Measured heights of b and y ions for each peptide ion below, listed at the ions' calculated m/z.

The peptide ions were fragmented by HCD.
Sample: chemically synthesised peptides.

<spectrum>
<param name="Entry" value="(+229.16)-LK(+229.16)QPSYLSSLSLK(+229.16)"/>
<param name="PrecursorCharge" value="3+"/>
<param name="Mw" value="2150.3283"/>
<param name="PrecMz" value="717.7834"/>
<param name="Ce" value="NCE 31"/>
<mz>343.254 350.760 376.276 414.789 463.315 489.360 506.831 576.392 588.363 644.905 662.390 688.421 689.476 700.512 731.937 776.508 788.479 828.571 831.995 863.540 888.537 905.048 976.624 1012.656 1139.687 1175.719 1226.719 1288.803 1323.772 1375.835 1451.831 1575.951</mz>
<rel>90 100 400 410 40 300 340 859 739 999 40 689 290 40 609 390 460 100 380 769 100 130 260 40 100 30 40 40 150 20 20 10</rel>
<label>"b1" "b2^2" "y1" "b3^2" "b4^2" "y2" "b5^2" "y3" "b6^2" "b7^2" "y10^2" "b8^2" "y4" "b2" "b9^2" "y5" "b10^2" "b3" "b11^2" "y6" "b12^2" "y12^2" "y7" "b5" "y8" "b6" "y9" "b7" "y10" "b8" "y11" "b10"</label>
</spectrum>

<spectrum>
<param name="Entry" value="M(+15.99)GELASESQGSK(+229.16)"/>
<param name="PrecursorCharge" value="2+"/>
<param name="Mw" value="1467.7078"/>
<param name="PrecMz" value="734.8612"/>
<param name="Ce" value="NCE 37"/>
<mz>205.064 334.107 376.276 447.191 463.308 520.329 605.260 648.388 735.420 864.462 951.494 1022.532 1135.616</mz>
<rel>619 999 250 170 150 689 90 200 559 300 919 490 150</rel>
<label>"b2" "b3" "y1" "b4" "y2" "y3" "b6" "y4" "y5" "y6" "y7" "y8" "y9"</label>
</spectrum>

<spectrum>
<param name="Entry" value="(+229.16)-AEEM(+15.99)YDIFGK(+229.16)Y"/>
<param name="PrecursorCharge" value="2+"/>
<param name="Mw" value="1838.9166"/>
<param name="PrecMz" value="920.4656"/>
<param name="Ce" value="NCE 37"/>
<mz>301.207 430.250 539.339 559.292 596.361 706.328 743.429 829.929 856.513 869.391 971.540 984.418 1097.502 1134.603 1244.571 1410.681</mz>
<rel>577 864 327 999 864 77 768 38 749 19 269 211 58 192 19 38</rel>
<label>"b1" "b2" "y2" "b3" "y3" "b4" "y4" "b10^2" "y5" "b5" "y6" "b6" "b7" "y7" "b8" "y9"</label>
</spectrum>

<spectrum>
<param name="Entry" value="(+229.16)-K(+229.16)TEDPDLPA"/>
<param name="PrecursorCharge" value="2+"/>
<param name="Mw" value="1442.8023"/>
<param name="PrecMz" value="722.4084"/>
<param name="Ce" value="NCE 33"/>
<mz>187.108 300.192 466.776 512.271 515.303 572.816 587.428 629.358 677.885 817.518 932.545 1144.625 1257.709</mz>
<rel>460 30 669 20 10 999 10 569 50 10 90 90 100</rel>
<label>"y2" "y3" "b4^2" "y5" "b5^2" "b6^2" "b1" "b7^2" "b8^2" "b3" "b4" "b6" "b7"</label>
</spectrum>

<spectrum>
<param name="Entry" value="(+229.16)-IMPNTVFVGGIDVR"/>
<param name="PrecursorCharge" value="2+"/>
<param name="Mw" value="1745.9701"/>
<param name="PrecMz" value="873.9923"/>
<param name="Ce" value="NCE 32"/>
<mz>175.119 274.187 343.254 389.214 474.295 616.341 685.390 702.869 715.410 786.438 862.478 885.507 961.547 1032.575 1062.594 1131.643 1176.637 1188.665 1245.686 1273.690 1358.770 1404.730 1473.797</mz>
<rel>130 999 529 20 509 40 30 20 40 70 90 120 30 100 40 90 40 20 40 509 20 280 320</rel>
<label>"y1" "y2" "b1" "y3" "b2" "y6" "b4" "y13^2" "y7" "b5" "y8" "b6" "y9" "b7" "y10" "b8" "y11" "b9" "b10" "y12" "b11" "y13" "b12"</label>
</spectrum>

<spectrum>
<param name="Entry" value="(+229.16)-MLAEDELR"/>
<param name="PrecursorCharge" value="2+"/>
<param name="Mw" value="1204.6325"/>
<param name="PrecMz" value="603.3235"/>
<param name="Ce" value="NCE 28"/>
<mz>175.119 288.203 361.211 417.246 474.295 532.273 545.332 674.374 732.352 789.401 845.436 918.444 1031.528</mz>
<rel>300 999 150 559 110 180 70 180 100 629 140 789 140</rel>
<label>"y1" "y2" "b1" "y3" "b2" "y4" "b3" "b4" "y6" "b5" "y7" "b6" "b7"</label>
</spectrum>

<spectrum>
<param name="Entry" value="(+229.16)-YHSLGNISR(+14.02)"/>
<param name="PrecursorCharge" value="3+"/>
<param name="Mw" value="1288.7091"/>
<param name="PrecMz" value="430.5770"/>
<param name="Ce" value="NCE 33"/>
<mz>189.135 252.150 265.650 276.167 309.166 337.203 365.708 389.251 393.234 394.219 451.240 503.294 530.292 560.315 617.324 673.399 730.409 760.431 787.430</mz>
<rel>180 150 559 170 519 10 30 120 360 120 70 200 410 999 230 200 20 120 100</rel>
<label>"y1" "y4^2" "b2^2" "y2" "b3^2" "y6^2" "b4^2" "y3" "b1" "b5^2" "b6^2" "y4" "b2" "y5" "b3" "y6" "b4" "y7" "b5"</label>
</spectrum>

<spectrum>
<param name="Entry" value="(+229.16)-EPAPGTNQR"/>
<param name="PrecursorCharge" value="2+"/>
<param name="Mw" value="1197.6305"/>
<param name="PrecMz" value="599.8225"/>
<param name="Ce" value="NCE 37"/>
<mz>175.119 303.178 336.675 359.213 456.266 527.303 575.290 672.342 681.377 743.379 782.425 840.432 896.468 1024.526</mz>
<rel>150 30 30 400 30 260 30 170 80 50 50 999 50 50</rel>
<label>"y1" "y2" "y6^2" "b1" "b2" "b3" "y5" "y6" "b5" "y7" "b6" "y8" "b7" "b8"</label>
</spectrum>

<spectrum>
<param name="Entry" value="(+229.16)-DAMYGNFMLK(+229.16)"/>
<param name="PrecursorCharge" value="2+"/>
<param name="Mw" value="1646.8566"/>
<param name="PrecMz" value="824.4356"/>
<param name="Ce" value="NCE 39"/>
<mz>345.197 376.276 416.234 489.360 547.275 620.400 710.338 767.360 767.469 881.402 938.533 1028.471 1101.596 1159.511 1232.637 1272.595 1303.674</mz>
<rel>869 999 809 579 769 310 310 180 170 539 390 440 230 330 110 130 160</rel>
<label>"b1" "y1" "b2" "y2" "b3" "y3" "b4" "b5" "y4" "b6" "y6" "b7" "y7" "b8" "y8" "b9" "y9"</label>
</spectrum>

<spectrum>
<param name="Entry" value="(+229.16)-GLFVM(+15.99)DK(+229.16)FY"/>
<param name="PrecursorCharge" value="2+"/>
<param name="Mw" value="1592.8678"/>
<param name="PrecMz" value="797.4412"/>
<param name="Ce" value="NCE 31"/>
<mz>287.192 400.276 547.344 633.370 646.413 686.407 706.904 801.434 908.475 948.470 1194.607</mz>
<rel>182 363 454 227 409 999 227 182 272 91 182</rel>
<label>"b1" "b2" "b3" "b7^2" "b4" "y3" "b8^2" "y4" "b6" "y5" "y7"</label>
</spectrum>

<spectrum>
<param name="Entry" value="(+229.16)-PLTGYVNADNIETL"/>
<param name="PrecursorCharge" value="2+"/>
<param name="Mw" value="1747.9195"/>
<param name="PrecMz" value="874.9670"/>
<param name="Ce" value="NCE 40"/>
<mz>132.102 233.150 440.307 541.355 598.376 761.440 860.508 974.551 1045.588 1160.615 1274.658</mz>
<rel>120 100 240 210 619 999 410 270 70 160 120</rel>
<label>"y1" "y2" "b2" "b3" "b4" "b5" "b6" "b7" "b8" "b9" "b10"</label>
</spectrum>

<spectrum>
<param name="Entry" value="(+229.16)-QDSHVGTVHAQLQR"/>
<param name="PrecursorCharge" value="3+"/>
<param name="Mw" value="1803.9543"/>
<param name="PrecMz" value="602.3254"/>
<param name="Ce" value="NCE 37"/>
<mz>175.119 303.178 349.177 358.229 376.712 398.711 416.262 426.246 427.222 473.256 477.746 505.281 527.280 544.320 554.815 560.288 595.809 615.357 623.344 631.328 666.860 695.357 697.347 724.374 752.416 796.415 815.929 851.485 853.437 952.532 954.484 1009.554 1053.553 1108.622</mz>
<rel>410 50 999 180 490 200 100 70 320 529 220 120 110 280 80 749 120 829 30 90 50 70 589 40 899 130 50 220 100 180 80 829 80 160</rel>
<label>"y1" "y2" "b4^2" "b1" "y6^2" "b5^2" "y3" "y7^2" "b6^2" "b2" "b7^2" "y9^2" "b8^2" "y4" "y10^2" "b3" "b9^2" "y5" "y11^2" "b10^2" "y12^2" "b11^2" "b4" "y13^2" "y6" "b5" "b13^2" "y7" "b6" "y8" "b7" "y9" "b8" "y10"</label>
</spectrum>

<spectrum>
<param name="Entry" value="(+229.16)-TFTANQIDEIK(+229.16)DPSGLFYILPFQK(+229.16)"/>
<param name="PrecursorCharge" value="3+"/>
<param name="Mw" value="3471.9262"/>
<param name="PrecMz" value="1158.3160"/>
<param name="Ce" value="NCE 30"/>
<mz>331.218 374.731 376.276 431.273 478.286 504.334 579.334 650.371 651.403 748.456 764.414 819.977 860.488 861.540 892.473 918.001 974.624 1005.557 1010.044 1038.554 1056.119 1095.096 1112.661 1120.584 1137.687 1168.631 1177.182 1234.696 1249.626 1250.162 1284.755 1291.238 1306.704 1355.267 1362.710 1363.246 1397.839 1412.288 1454.861 1498.331 1541.893 1571.865 1638.946 1719.968 1753.973 1834.995</mz>
<rel>50 20 90 10 40 50 50 40 30 579 30 10 130 210 60 999 80 50 50 50 60 140 50 120 80 130 110 50 70 190 70 20 210 30 50 260 20 30 30 20 10 30 280 10 40 40</rel>
<label>"b1" "y4^2" "y1" "y5^2" "b2" "y2" "b3" "b4" "y3" "y4" "b5" "y12^2" "b11^2" "y5" "b6" "b12^2" "y6" "b7" "b14^2" "b15^2" "y14^2" "b16^2" "y15^2" "b8" "y7" "b17^2" "y16^2" "y17^2" "b9" "b18^2" "y8" "y18^2" "b19^2" "y19^2" "b10" "b20^2" "y9" "y20^2" "y10" "y22^2" "y11" "y23^2" "y12" "b11" "y13" "b12"</label>
</spectrum>